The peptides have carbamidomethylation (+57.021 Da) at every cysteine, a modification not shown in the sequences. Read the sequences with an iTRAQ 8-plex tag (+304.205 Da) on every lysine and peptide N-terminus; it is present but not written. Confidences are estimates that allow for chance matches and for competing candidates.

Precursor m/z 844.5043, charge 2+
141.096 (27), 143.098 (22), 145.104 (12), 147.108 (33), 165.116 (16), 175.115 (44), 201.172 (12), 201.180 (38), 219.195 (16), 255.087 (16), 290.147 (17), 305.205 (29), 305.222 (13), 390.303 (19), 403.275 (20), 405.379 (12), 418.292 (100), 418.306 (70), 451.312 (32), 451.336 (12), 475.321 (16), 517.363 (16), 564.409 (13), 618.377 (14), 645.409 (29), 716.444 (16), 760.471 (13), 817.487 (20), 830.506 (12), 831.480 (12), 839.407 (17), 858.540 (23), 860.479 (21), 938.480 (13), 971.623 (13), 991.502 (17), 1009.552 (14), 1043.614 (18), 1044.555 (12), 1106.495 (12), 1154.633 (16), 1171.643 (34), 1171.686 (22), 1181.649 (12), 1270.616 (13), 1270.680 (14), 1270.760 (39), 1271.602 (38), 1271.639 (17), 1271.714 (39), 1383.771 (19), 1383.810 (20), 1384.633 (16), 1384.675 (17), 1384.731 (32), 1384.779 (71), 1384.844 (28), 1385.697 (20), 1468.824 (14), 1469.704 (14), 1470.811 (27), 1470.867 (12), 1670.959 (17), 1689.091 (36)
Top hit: LVQNVIQTVVDR, 99%
Modifications: only the fixed ones
Calculated mass: 1686.9935 Da
Protein match: A kinase-anchoring proteins AKAP-5 and AKAP-12 calmodulin (CaM)-binding domain-containing protein (AKAP12, A0ABI7Y1Y1)
Position in protein: 1447-1458
Organism: Felis catus
Stretches of unproven order: Q3-V5, Q7-V10
Annotated peaks:
y1	175.115
y2	290.147
a1	390.303
b1	418.292
b2	517.363
b5	858.540
b6	971.623
y10-17	1154.633
y10	1171.643

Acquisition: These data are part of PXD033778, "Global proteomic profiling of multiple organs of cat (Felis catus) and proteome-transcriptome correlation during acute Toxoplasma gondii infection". Material from Felis catus was analysed. Sample details: time: 7 days post-infection. Digestion: trypsin. MS instrument: TripleTOF 5600.